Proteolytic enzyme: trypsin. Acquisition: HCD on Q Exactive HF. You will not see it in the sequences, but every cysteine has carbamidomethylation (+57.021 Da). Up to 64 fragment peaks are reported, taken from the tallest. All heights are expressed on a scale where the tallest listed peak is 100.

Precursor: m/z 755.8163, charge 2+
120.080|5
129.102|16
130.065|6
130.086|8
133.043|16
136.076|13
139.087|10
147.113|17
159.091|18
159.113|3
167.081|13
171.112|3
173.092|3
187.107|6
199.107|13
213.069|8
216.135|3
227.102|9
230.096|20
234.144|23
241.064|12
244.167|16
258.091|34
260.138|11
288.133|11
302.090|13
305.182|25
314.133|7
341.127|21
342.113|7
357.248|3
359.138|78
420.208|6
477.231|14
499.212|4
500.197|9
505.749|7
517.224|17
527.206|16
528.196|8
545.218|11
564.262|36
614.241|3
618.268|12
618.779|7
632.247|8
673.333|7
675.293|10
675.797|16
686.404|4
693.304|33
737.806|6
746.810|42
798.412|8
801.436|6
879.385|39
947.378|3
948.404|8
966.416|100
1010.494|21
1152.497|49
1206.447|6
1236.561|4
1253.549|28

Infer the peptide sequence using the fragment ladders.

Precursor: m/z 755.8163; charge: 2+; neutral mass: 1509.618 Da.

From the C-terminus, the y series, with water plus one proton (19.018) as its origin:
y1 147.113: +128.095 = K
y2 234.144: +87.031 = S
y3 305.182: +71.038 = A
y4 420.208: +115.026 = D
y5 477.231: +57.023 = G
y6 564.262: +87.031 = S
y7 693.304: +129.042 = E
y8 879.385: +186.081 = W
y9 966.416: +87.031 = S
y10 1152.497: +186.081 = W
y11 1253.549: +101.052 = T
MH+ - last y ion: 257.08 = a gap, perhaps C(+57.02) + P

For the b series, read from the N-terminus and start from a proton (1.007):
b2 258.091: +257.084 = a gap, perhaps C(+57.02) + P, or E + Q
b3 359.138: +101.047 = T
b4 545.218: +186.080 = W
b5 632.247: +87.029 = S
b7 947.378: +315.131 = a gap, perhaps E + W
b(n) 1206.447: +259.069 = an unassigned stretch
From the final b ion to the whole peptide (MH+ minus water): 286.17 = an unassigned stretch

Result: [gap 257.084]TWSWESGDASK, incomplete where a mass is shown.

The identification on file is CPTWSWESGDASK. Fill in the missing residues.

The gap of 257.084 is C[Carbamidomethyl]P, calculated 257.083.
Total: 1509.619 Da calculated, 1509.618 Da from the precursor.

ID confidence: 99%
Identified fragments: y1 at 147.11, y2 at 234.14, y3 at 305.18, y4 at 420.21, y5 at 477.23, y6 at 564.26, y7 at 693.30, y8 at 879.39, y9 at 966.42, y10 at 1152.50, y11 at 1253.55, y12++ at 675.80, b2 at 258.09, b3 at 359.14, b4 at 545.22, b5 at 632.25, b7 at 947.38, b10 at 1206.45, y1-H2O at 129.10, y1-NH3 at 130.09, y2-H2O at 216.14, y7-H2O at 675.29, y9-H2O at 948.40, y11-H2O++ at 618.27, b3-H2O at 341.13, b4-H2O at 527.21, b5-H2O at 614.24, a1 at 133.04, a2 at 230.10, a4 at 517.22, prec-H2O++ at 746.81, PT-CO internal at 171.11, PT internal at 199.11, TW-CO internal at 260.14, TW internal at 288.13, immonium W at 159.09